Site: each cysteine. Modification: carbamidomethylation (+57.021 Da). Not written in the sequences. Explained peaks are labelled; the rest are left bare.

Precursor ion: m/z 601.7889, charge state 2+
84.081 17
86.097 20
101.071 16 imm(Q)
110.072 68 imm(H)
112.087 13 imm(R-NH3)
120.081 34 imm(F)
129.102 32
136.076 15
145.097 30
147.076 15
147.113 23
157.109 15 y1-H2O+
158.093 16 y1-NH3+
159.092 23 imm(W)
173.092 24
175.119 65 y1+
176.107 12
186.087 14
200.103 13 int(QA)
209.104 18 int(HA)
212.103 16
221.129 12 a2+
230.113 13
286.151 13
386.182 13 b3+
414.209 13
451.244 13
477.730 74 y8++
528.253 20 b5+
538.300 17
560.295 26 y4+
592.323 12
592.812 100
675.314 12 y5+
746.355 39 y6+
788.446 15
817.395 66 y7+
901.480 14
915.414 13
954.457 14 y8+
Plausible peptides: {"FTHAADWQAR": "very high, 99%"}
Formula: C54H75N17O15 | Mass error: +0.3 ppm | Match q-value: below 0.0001 | Protein's organism: Ectocarpus siliculosus | Order not shown by the fragments: F1-T2, W7-A9

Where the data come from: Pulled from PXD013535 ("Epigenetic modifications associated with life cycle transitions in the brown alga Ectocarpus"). Sample organism: Ectocarpus siliculosus. Sample conditions: strain: Ec32; material: histones from isolated nuclei; extract: acid-extracted histones, SDS-PAGE gel band, protease digest. Digestion enzyme: trypsin. Setup: Q Exactive HF-X, HCD.